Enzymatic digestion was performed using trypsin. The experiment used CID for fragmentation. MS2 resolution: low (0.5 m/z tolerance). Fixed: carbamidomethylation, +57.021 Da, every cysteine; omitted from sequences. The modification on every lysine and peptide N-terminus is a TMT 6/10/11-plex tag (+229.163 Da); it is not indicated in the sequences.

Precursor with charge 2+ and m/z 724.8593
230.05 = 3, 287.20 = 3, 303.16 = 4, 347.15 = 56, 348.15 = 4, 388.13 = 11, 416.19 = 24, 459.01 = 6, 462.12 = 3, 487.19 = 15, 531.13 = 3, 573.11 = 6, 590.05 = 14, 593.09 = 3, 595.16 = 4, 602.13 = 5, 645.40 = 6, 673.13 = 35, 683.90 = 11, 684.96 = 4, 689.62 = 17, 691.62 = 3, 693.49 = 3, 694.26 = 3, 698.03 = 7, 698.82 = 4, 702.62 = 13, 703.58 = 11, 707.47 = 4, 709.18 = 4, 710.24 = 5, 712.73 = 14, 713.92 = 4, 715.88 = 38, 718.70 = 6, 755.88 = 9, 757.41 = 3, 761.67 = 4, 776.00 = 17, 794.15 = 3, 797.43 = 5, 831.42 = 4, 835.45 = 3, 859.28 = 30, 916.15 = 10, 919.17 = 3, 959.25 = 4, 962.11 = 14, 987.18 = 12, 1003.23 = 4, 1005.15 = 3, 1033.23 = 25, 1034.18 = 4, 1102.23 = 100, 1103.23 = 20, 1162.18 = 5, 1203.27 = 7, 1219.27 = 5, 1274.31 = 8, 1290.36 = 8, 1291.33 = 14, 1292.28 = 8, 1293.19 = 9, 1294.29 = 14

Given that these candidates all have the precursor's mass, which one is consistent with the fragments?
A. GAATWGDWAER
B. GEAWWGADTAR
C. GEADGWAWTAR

Option B. Series b and y, matched ions: 4 for A, 17 for B and 13 for C.

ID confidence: near certain
Fragment matches:
347.15 → y3
388.13 → a2
416.19 → b2
459.01 → a3
462.12 → y4
487.19 → b3
590.05 → y6
673.13 → b4
715.88 → precursor-H2O²⁺
776.00 → y7
859.28 → b5
916.15 → b6
959.25 → a7
962.11 → y8
987.18 → b7
1033.23 → y9
1034.18 → y9 M+1
1102.23 → b8
1103.23 → b8 M+1
1162.18 → y10
1203.27 → b9
1274.31 → b10